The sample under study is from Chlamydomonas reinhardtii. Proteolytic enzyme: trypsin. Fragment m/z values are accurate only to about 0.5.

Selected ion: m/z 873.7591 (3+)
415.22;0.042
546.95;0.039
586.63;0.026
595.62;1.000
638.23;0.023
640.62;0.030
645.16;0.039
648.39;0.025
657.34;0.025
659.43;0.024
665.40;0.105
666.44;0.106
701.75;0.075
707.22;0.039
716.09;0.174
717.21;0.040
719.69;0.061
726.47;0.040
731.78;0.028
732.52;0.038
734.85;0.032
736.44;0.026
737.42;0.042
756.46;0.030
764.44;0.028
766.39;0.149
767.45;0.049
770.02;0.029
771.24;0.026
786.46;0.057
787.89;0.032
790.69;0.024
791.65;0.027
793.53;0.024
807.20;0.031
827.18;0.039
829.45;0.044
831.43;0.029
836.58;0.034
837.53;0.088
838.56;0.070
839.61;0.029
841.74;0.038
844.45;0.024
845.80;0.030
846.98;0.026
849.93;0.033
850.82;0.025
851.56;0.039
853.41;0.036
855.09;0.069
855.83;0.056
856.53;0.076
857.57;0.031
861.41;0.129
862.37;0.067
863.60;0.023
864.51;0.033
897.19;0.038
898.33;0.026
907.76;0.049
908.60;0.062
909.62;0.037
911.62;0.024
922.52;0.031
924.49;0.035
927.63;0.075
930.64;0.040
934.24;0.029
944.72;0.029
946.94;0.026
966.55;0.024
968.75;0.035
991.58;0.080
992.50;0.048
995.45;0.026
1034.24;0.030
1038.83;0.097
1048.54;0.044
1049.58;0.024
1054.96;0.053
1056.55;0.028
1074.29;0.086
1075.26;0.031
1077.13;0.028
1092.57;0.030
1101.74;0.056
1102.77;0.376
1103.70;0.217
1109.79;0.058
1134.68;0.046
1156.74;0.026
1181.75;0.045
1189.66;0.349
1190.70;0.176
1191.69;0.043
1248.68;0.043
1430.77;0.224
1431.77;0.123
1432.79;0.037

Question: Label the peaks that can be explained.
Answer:
ion	m/z
y12++	595.62
y12	1189.66
b13	1430.77
y12 isotope	1190.70
b13++	716.09
b6	766.39
b13 isotope	1431.77
b12++	666.44
y9	908.60
b6 isotope	767.45
b9	1048.54
y8	851.56
y9 isotope	909.62
y11	1092.57
b9 isotope	1049.58

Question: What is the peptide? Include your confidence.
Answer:
1. KYSC[+57.0215]QVPANPDAVPPSGGSTQVFGR: 98%

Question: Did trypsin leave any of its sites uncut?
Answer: Missed cleavage count: 1; located after K1.

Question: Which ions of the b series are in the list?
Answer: b6, b9, b12 and b13.

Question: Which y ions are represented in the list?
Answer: y8, y9, y11 and y12.

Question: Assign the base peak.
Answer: At m/z 595.62: y12++, corresponding to the last 12 residues (PPSGGSTQVFGR), charge 2+.